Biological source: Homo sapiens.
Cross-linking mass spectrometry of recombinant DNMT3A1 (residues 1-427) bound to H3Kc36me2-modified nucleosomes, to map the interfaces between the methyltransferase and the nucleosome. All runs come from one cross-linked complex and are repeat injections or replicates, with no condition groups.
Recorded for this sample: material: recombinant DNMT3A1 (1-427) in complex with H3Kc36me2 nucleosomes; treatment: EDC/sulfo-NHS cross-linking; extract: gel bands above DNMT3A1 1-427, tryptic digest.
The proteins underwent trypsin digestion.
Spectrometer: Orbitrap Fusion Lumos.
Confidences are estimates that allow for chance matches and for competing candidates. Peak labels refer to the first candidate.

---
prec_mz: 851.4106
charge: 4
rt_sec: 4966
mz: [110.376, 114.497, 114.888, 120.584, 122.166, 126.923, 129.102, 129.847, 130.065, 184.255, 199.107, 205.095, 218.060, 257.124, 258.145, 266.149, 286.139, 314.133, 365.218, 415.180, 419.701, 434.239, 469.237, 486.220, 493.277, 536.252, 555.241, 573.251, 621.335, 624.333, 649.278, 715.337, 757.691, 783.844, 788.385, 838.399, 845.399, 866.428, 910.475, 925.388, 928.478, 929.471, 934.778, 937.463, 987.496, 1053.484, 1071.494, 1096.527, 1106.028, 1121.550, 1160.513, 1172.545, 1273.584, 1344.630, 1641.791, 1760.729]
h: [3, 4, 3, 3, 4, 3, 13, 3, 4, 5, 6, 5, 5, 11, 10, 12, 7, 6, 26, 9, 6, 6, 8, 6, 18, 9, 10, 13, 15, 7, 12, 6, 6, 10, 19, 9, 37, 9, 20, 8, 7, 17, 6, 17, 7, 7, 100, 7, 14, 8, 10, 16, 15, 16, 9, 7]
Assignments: 649.278 -> y(7); 845.399 -> y(9) +PV; 1071.494 -> y(11) +PE; 536.252 -> y(11)++; 1172.545 -> y(12) +T; 1273.584 -> y(13) +T; 1344.630 -> y(14) +A; 1641.791 -> y(17) +PTV; 286.139 -> b(2) +[Carbamidomethyl]-VE; 415.180 -> b(3) +E; 486.220 -> b(4) +A; 573.251 -> b(5) +S; 838.399 -> b(8) +PPA; 937.463 -> b(9) +V; 1053.484 -> y(11)-H2O; 1096.527 -> y(23)-H2O++; 555.241 -> b(5)-H2O; 129.102 -> a(1); 258.145 -> a(2); 199.107 -> PT internal; 257.124 -> QQ internal; 266.149 -> PPA internal; 314.133 -> PTD internal; 365.218 -> PPAV internal; 493.277 -> PPAVQ internal; 621.335 -> PPAVQQ internal
Proposed peptide: [Carbamidomethyl]-VEEASPPAVQQPTDPASPTVATTPEPVGSDAGDK
Posterior probability: 30%
Alternative assignments: VE[Carbamidomethyl]EASPPAVQQPTDPASPTVATTPEPVGSDAGDK, 10%